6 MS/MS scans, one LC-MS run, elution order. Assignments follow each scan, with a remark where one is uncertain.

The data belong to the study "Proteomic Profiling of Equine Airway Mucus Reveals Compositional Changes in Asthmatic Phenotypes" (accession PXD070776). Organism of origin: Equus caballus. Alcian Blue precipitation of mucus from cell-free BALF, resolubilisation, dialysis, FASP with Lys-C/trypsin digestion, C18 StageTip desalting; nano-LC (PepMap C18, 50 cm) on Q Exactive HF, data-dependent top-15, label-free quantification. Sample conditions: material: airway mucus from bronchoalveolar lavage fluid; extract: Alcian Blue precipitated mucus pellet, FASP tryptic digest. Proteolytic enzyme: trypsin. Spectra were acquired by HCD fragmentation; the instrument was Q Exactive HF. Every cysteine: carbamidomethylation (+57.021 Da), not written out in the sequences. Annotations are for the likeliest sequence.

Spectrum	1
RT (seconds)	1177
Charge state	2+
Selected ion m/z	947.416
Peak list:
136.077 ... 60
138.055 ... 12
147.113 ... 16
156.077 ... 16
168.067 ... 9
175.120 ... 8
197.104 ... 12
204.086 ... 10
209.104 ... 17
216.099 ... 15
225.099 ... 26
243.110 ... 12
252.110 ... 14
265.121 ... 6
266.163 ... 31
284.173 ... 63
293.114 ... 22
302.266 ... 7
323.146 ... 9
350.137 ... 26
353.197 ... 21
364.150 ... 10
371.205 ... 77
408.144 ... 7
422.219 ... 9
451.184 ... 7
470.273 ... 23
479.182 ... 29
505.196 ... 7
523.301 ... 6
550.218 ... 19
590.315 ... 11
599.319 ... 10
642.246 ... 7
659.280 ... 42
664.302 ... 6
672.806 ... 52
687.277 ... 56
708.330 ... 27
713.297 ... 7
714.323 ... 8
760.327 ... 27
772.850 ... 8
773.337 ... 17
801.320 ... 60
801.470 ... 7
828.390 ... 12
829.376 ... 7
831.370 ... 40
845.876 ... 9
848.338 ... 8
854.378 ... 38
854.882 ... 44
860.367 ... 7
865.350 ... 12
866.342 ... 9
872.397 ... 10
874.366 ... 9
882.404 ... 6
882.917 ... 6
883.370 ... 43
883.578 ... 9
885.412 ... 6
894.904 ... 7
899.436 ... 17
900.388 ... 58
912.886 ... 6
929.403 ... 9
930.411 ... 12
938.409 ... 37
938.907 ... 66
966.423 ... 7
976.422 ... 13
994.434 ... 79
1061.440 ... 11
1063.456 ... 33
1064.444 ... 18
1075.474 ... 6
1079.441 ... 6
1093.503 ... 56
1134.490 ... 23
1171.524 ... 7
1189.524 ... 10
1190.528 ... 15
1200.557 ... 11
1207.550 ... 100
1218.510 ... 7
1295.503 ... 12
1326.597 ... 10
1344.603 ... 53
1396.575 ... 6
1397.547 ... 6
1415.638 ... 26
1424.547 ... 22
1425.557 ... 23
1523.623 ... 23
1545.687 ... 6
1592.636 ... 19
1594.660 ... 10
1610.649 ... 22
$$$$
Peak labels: nothing assigned
Proposed sequence: no confident match
Precursor neutral mass: 1892.817 Da

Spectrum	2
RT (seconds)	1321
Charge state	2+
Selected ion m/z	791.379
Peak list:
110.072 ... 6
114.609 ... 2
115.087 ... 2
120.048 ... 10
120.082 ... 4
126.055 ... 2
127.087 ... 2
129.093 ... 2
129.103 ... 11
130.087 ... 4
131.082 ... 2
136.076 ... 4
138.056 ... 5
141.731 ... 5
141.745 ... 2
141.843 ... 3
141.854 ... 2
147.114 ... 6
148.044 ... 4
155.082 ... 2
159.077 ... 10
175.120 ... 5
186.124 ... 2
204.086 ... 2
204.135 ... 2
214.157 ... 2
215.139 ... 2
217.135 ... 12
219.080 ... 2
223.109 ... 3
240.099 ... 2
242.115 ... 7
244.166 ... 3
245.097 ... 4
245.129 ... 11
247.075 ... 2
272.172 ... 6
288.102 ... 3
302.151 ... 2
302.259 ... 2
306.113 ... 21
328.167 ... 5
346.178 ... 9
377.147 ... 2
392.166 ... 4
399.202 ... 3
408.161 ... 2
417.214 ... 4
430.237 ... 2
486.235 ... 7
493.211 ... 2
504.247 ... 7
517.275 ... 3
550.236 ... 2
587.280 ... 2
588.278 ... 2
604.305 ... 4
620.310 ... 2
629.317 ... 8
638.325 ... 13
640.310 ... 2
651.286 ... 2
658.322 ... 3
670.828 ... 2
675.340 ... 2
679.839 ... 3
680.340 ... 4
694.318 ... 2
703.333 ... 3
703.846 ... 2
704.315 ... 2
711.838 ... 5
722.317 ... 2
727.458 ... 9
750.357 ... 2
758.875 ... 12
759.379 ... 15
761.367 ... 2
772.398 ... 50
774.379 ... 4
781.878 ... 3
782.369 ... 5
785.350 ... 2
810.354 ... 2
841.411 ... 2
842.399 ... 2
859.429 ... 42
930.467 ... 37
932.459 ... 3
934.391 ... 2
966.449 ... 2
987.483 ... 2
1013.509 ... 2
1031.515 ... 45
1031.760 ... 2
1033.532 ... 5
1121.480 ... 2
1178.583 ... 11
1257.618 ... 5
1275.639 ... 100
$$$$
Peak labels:
1275.639  y(13)
772.398  y(8)
1031.515  y(11)
859.429  y(9)
930.467  y(10)
306.113  b(3)
759.379  parent-CH4SO++ M+1
638.325  y(13)++
217.135  int(PF-CO)
758.875  parent-CH4SO++
1178.583  y(12)
245.129  int(PF)
159.077  b(2)
346.178  int(PFT)
629.317  y(13)-H2O++
242.115  b(3)-CH4SO
486.235  b(5)-CH4SO
504.247  int(PFTAS)
272.172  y(2)
328.167  int(PFT-H2O)
782.369  parent-NH3++
1257.618  y(13)-H2O
175.120  y(1)
711.838  y(14)++
245.097  int(M(ox)P)
604.305  y(6)
120.082  immonium F
417.214  int(PFTA)
392.166  int(M(ox)PF)
680.340  y(14)-CH4SO++ M+1
703.333  y(14)-NH3++
679.839  y(14)-CH4SO++
288.102  b(3)-H2O
658.322  y(7)-NH3
517.275  y(5)
781.878  parent-H2O++
675.340  y(7)
588.278  y(6)-NH3 M+1
651.286  b(6)
550.236  b(5)
704.315  b(7)-H2O
131.082  a(2)
587.280  y(6)-NH3
1013.509  y(11)-H2O
493.211  int(M(ox)PFT)
842.399  y(9)-NH3
722.317  b(7)
219.080  int(AM(ox))
Proposed sequence: SAM(ox)PFTASPASSSAPR as its M+1 isotope
ID confidence: confident
Other candidates: -
Monoisotopic mass: 1579.7301 Da
Precursor neutral mass: 1580.743 Da (M+1 peak)

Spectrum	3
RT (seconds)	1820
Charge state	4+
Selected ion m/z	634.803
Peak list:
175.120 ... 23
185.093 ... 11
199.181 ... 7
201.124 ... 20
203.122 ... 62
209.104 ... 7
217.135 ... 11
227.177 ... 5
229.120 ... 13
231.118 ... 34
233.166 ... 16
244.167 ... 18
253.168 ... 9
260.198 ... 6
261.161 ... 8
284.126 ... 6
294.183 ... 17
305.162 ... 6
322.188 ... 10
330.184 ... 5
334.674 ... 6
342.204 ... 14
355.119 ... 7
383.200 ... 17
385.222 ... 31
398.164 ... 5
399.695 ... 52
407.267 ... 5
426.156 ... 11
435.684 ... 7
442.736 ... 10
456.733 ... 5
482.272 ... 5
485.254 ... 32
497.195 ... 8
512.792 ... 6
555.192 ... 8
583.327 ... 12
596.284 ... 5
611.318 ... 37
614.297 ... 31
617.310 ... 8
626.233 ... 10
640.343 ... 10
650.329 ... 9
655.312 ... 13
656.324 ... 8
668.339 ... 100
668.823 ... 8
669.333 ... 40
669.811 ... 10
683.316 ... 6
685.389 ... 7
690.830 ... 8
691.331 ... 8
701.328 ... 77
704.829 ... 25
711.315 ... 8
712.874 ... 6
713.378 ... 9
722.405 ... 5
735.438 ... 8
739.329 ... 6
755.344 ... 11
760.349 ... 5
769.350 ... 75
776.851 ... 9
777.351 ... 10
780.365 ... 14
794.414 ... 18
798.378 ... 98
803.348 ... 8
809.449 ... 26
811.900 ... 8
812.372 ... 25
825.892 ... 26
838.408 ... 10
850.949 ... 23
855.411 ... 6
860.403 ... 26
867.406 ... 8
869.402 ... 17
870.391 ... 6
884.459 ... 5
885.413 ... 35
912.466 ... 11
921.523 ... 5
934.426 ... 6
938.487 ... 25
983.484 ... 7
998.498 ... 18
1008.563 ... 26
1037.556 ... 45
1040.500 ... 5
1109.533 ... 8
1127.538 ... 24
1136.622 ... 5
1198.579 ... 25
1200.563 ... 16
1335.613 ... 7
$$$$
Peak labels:
668.339  b(6)
798.378  y(6)
701.328  y(5)
769.350  b(14)++
399.695  y(6)++
611.318  b(5)
885.413  y(7)
485.254  y(3)
614.297  y(4)
385.222  b(3)
825.892  b(15)++
860.403  b(16)-H2O++
812.372  y(14)++
1198.579  y(10)
704.829  b(13)++
1127.538  y(9)
175.120  y(1)
201.124  int(LS)
998.498  y(8)
869.402  b(16)++
383.200  b(7)++
1200.563  b(11)
780.365  y(6)-H2O
583.327  a(5)
426.156  int(AGCH)
185.093  int(SP)
912.466  b(8)
640.343  a(6)
777.351  y(13)++ M+1
322.188  y(2)
253.168  b(2)-NH3
776.851  y(13)++
650.329  b(6)-H2O
1109.533  y(9)-H2O
867.406  y(7)-H2O
209.104  int(HA)
355.119  int(GCH)
683.316  y(5)-H2O
934.426  y(16)++
334.674  b(6)++
305.162  y(2)-NH3
739.329  y(12)-H2O++
284.126  int(PEG)
482.272  b(4)
596.284  y(4)-H2O
456.733  b(8)++
760.349  b(14)-H2O++
Proposed sequence: LRDPEGPFAGCHAELSPSEYFR as its M+1 isotope
ID confidence: confident
Other candidates: -
Monoisotopic mass: 2534.1649 Da
Precursor neutral mass: 2535.183 Da (M+1 peak)

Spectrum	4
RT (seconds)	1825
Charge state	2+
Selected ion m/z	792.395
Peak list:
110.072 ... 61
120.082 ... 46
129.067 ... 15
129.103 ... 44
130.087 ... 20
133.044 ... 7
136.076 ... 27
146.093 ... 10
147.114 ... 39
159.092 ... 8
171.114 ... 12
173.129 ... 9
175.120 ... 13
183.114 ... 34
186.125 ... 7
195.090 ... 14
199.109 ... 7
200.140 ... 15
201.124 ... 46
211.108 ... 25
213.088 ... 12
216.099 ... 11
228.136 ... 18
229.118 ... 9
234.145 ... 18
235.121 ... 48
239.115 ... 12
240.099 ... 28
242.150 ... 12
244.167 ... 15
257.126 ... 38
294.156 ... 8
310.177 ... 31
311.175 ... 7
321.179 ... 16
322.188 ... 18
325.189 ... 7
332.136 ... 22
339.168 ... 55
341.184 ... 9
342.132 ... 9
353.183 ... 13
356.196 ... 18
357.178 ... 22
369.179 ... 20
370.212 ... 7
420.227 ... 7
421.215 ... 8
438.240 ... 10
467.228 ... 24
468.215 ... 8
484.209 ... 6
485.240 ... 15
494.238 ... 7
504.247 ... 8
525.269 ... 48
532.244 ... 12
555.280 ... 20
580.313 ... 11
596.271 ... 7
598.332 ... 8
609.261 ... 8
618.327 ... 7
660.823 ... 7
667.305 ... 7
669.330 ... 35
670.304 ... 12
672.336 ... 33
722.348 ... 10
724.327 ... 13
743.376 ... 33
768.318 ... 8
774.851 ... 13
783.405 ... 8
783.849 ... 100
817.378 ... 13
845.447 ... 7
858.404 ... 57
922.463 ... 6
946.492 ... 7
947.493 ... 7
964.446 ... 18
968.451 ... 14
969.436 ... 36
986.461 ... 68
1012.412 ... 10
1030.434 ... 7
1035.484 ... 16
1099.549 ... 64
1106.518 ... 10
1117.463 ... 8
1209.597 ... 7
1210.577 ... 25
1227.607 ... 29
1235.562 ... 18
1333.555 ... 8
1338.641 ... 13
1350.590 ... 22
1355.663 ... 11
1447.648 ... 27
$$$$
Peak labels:
986.461  y(8)
1099.549  y(9)
858.404  y(7)
339.168  b(3)-H2O
525.269  y(4)
201.124  a(2)
120.082  immonium F
129.103  y(1)-H2O
147.114  y(1)
257.126  int(QQ)
969.436  y(8)-NH3
669.330  y(11)-H2O++
672.336  y(5)
743.376  y(6)
310.177  y(2)
1227.607  y(10)
136.076  immonium Y
211.108  b(2)-H2O
1210.577  y(10)-NH3
467.228  b(4)-H2O
357.178  b(3)
130.087  y(1)-NH3
356.196  int(VQQ)
228.136  int(VQ)
485.240  b(4)
200.140  int(VQ-CO)
968.451  y(8)-H2O
1338.641  y(11)-NH3
242.150  int(QL)
1355.663  y(11)
580.313  b(5)-H2O
216.099  int(SQ)
438.240  y(3)
229.118  b(2)
468.215  b(4)-NH3
1209.597  y(10)-H2O
370.212  int(QQL)
420.227  y(3)-H2O
Proposed sequence: Q(deam)VQQLQDAFSQYK
ID confidence: confident
Other candidates: -
Monoisotopic mass: 1582.7627 Da
Precursor neutral mass: 1582.775 Da

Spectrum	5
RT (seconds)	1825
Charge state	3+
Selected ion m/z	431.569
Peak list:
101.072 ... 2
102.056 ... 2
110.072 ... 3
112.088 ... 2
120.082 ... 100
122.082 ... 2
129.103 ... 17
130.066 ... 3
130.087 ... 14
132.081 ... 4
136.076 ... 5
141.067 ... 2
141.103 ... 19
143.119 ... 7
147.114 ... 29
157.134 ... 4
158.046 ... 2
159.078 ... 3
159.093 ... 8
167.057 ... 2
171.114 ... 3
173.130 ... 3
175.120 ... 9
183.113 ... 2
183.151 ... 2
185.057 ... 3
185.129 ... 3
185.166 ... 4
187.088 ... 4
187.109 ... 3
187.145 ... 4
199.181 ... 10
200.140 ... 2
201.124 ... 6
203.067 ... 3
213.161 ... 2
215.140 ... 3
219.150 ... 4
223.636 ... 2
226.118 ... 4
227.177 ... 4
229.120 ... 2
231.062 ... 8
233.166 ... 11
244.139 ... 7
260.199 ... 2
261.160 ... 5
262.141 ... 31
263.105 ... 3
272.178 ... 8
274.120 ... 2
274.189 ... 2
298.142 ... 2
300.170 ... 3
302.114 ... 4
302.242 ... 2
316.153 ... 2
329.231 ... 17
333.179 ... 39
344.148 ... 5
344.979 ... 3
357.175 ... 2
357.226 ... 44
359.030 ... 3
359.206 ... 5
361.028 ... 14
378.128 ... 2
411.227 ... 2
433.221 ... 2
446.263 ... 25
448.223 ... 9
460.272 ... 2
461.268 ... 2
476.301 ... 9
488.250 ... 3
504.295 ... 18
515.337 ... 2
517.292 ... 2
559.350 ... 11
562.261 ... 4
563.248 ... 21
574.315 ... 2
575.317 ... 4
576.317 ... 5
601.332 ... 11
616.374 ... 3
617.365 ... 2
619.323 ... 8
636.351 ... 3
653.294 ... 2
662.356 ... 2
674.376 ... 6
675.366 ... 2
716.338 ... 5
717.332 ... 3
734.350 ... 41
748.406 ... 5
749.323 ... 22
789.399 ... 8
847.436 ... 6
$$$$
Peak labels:
120.082  immonium F
357.226  b(3)
734.350  b(6)
333.179  y(3)
262.141  y(2)
147.114  y(1)
446.263  y(4)
504.295  b(4)
129.103  y(1)-H2O
329.231  a(3)
130.087  y(1)-NH3
233.166  int(LF-CO)
559.350  y(5)
199.181  int(LI-CO)
476.301  a(4)
789.399  y(7)
231.062  int(N(deam)D)
619.323  b(5)
244.139  b(2)
674.376  y(6)
201.124  int(SL)
847.436  b(7)
344.148  int(N(deam)DL)
716.338  b(6)-H2O
261.160  int(LF)
227.177  int(LI)
157.134  int(IA-CO)
203.067  int(N(deam)D-CO)
185.129  int(IA)
173.130  int(SL-CO)
263.105  int(FN(deam))
229.120  int(DL)
112.088  immonium R-NH3
183.113  int(SL-H2O)
316.153  y(3)-NH3
223.636  y(4)++
Proposed sequence: RSLFN(deam)DLIADK
ID confidence: confident
Other candidates: -
Monoisotopic mass: 1291.6772 Da
Precursor neutral mass: 1291.685 Da

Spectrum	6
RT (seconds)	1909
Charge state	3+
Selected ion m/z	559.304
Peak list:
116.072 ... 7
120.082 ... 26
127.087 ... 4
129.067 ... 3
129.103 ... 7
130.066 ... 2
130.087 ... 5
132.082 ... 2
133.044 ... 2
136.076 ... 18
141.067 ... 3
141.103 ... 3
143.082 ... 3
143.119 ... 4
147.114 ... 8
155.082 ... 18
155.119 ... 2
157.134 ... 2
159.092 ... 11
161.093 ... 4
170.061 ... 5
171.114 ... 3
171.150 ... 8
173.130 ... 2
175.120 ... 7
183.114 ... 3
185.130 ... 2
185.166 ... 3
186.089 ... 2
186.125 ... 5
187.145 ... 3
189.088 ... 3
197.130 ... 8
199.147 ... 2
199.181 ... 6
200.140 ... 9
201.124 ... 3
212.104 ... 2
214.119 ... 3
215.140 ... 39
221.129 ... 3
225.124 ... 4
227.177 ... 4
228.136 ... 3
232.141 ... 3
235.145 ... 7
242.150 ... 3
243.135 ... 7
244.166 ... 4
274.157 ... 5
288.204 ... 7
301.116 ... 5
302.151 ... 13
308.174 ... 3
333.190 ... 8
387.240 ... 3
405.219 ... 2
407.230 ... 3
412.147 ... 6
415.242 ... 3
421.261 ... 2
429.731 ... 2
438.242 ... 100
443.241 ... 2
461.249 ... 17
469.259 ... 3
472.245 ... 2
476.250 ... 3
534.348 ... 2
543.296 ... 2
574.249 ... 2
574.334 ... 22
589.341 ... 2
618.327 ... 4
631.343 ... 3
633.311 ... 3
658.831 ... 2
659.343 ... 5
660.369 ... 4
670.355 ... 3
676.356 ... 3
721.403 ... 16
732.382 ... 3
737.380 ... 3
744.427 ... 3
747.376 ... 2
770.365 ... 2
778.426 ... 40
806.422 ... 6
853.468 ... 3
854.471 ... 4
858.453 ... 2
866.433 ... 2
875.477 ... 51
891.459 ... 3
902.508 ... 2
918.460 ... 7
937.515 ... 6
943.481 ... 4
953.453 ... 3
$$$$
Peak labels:
120.082  immonium F
136.076  immonium Y
200.140  a(2)
288.204  y(2)
175.120  y(1)
806.422  y(7)
943.481  y(8)
228.136  b(2)
472.245  y(8)++
658.831  y(11)-NH3++
Proposed sequence: NLIQYVHFGQEGIR as its M+2 isotope
ID confidence: doubtful
Other candidates: -
Precursor neutral mass: 1674.890 Da (M+2 peak)